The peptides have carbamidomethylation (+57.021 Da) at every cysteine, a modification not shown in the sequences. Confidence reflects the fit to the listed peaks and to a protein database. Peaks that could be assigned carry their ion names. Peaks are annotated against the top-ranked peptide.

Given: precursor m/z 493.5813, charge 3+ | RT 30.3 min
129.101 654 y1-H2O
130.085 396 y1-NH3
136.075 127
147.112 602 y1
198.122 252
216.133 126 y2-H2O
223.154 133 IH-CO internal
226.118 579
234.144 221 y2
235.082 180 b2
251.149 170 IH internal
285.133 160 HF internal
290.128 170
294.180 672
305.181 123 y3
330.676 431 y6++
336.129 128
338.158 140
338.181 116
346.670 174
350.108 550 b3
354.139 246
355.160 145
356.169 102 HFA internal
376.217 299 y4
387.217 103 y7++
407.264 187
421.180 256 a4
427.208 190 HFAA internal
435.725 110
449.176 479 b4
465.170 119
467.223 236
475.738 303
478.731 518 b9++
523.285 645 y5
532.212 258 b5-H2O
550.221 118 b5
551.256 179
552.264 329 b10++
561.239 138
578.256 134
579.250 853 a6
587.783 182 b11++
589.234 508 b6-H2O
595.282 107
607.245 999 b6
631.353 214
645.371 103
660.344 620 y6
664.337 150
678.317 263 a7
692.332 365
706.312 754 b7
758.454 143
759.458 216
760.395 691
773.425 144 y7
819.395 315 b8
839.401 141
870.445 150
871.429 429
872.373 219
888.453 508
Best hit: HN[-17.0265]DVTGVIHFAASK
Estimated confidence: 0.75
Runners-up: something unlisted (confidence 0.25)
Neutral mass: 1477.722 Da

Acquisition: Sample organism: Flavobacterium johnsoniae UW101. The sample: strain: UW101; material: soluble fraction; extract: SDS-PAGE gel bands, trypsin digest. Digestion: trypsin. What were the spectra measured on? Orbitrap Fusion Lumos.